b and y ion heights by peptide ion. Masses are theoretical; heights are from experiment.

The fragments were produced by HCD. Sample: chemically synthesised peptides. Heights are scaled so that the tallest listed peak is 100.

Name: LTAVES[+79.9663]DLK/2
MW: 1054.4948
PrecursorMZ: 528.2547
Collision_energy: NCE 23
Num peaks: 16
147.113 4 y1+
215.139 53 b2+
260.197 7 y2+
286.176 4 b3+
375.224 1 y3+
385.245 6 b4+
421.189 6 y7++
471.713 15 y8++
514.287 1 b5+
542.222 6 y4+
671.265 15 y5+
770.333 24 y6+
796.312 4 b7+
841.370 100 y7+
909.396 2 b8+
942.418 26 y8+

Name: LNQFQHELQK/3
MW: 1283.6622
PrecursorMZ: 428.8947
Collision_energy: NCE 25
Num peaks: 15
147.113 8 y1+
228.134 12 b2+
275.171 3 y2+
327.682 4 y5++
356.193 2 b3+
388.255 4 y3+
391.711 4 y6++
465.246 16 y7++
517.298 5 y4+
529.275 27 y8++
586.296 100 y9++
654.357 8 y5+
782.416 4 y6+
897.421 2 b7+
929.484 7 y7+

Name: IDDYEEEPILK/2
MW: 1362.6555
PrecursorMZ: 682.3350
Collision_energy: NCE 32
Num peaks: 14
147.113 17 y1+
229.118 47 b2+
260.197 25 y2+
344.145 64 b3+
470.334 100 y4+
507.209 2 b4+
599.376 21 y5+
728.419 46 y6+
857.461 64 y7+
991.389 4 b8+
1020.525 36 y8+
1104.473 3 b9+
1135.552 57 y9+
1250.579 66 y10+

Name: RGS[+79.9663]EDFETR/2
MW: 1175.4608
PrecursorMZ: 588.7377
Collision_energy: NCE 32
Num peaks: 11
175.119 24 y1+
214.130 11 b2+
276.167 100 y2+
381.128 3 b3+
405.209 4 y3+
552.278 55 y4+
625.198 14 b5+
667.305 12 y5+
772.266 6 b6+
796.347 16 y6+
901.309 22 b7+

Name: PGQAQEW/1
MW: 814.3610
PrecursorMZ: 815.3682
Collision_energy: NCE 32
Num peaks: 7
155.081 7 b2+
205.097 13 y1+
283.140 100 b3+
354.177 55 b4+
462.198 4 y3+
482.236 31 b5+
611.278 24 b6+

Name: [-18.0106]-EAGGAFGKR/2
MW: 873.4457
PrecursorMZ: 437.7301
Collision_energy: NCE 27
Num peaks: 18
175.119 27 y1+
183.076 14 b2+
240.098 5 b3+
254.156 15 y4++
289.674 19 y5++
297.119 82 b4+
303.214 9 y2+
318.185 27 y6++
346.696 85 y7++
360.235 93 y3+
368.156 67 b5+
382.214 12 y8++
507.304 100 y4+
515.225 6 b6+
572.246 3 b7+
578.341 25 y5+
635.362 8 y6+
692.384 17 y7+

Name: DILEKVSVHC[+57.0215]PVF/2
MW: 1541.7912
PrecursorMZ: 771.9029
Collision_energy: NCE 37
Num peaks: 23
166.086 16 y1+
229.118 100 b2+
265.155 17 y2+
342.202 39 b3+
362.207 44 y3+
471.245 18 b4+
511.287 19 b9++
522.238 31 y4+
591.303 18 b10++
599.340 4 b5+
639.829 3 b11++
659.297 18 y5+
698.408 22 b6+
758.365 3 y6+
785.440 13 b7+
845.397 9 y7+
884.509 10 b8+
944.466 9 y8+
1021.568 17 b9+
1072.561 9 y9+
1181.598 10 b10+
1201.603 7 y10+
1314.688 4 y11+